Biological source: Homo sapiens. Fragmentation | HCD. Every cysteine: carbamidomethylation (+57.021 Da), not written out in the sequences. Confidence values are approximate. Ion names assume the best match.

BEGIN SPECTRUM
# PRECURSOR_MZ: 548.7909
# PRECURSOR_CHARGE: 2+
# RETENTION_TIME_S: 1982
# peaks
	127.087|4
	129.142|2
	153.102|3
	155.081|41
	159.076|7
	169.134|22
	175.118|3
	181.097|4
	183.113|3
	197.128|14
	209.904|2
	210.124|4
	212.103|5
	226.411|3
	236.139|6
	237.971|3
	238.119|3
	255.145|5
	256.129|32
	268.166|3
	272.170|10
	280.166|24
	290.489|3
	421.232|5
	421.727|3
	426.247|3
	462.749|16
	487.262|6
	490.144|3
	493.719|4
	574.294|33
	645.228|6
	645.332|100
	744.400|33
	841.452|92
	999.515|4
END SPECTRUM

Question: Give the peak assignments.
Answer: 175.118 = y1 +R; 272.170 = y2 +P; 487.262 = y4 +SQ; 574.294 = y5 +S; 645.332 = y6 +A; 744.400 = y7 +V; 841.452 = y8 +P; 421.232 = y8^2; 999.515 = y10 +GT; 155.081 = b2 +PG; 256.129 = b3 +T; 255.145 = y2-NH3; 462.749 = y9-H2O^2; 238.119 = b3-H2O; 127.087 = a2; 159.076 = int(GT); 169.134 = int(PV-CO); 197.128 = int(PV); 268.166 = int(PVA)

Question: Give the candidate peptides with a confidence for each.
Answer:
* PGTPVASSQPR - 99%